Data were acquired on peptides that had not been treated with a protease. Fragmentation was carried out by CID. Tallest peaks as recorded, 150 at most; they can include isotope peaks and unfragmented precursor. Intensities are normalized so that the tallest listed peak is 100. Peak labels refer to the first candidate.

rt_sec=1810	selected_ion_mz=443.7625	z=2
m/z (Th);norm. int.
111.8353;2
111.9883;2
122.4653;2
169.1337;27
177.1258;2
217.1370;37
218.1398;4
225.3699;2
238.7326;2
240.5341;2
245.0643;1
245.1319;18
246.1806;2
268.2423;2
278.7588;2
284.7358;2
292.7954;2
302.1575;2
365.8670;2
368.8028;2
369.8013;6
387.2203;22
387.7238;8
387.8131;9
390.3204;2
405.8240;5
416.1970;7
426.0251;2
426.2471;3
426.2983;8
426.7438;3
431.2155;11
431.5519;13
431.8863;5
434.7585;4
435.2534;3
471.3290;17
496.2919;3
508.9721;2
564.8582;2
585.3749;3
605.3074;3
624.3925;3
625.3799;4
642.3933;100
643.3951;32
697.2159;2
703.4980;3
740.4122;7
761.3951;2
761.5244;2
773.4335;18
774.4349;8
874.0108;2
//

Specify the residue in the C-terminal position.
It is lysine (K).

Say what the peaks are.
  246.1806 y2 +VK
  471.3290 y4 +PK
  585.3749 y5 +N
  642.3933 y6 +G
  773.4335 y7 +M
  387.2203 y7²⁺
  245.1319 b2 +IM
  416.1970 b4 +GN
  740.4122 b7 +PKV
  217.1370 a2
  434.7585 precursor-H2O²⁺
  435.2534 precursor-NH3²⁺
  218.1398 a2 iso1
  387.7238 y7²⁺ iso1
  643.3951 y6 iso1
  774.4349 y7 iso1

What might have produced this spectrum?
{"IMGNPKVK": 0.99}

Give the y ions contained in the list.
y2, y4, y5, y6 and y7.

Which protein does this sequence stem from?
Hemoglobin subunit gamma-2 (HBG2, P69892), residues 55 to 62; it is shared, with other genes numbering 1.

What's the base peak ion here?
m/z 642.3933 is labelled y6, which refers to the last 6 residues (GNPKVK), charge 1+.

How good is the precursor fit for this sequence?
Error in ppm: -0.2 (calculated m/z 443.7626).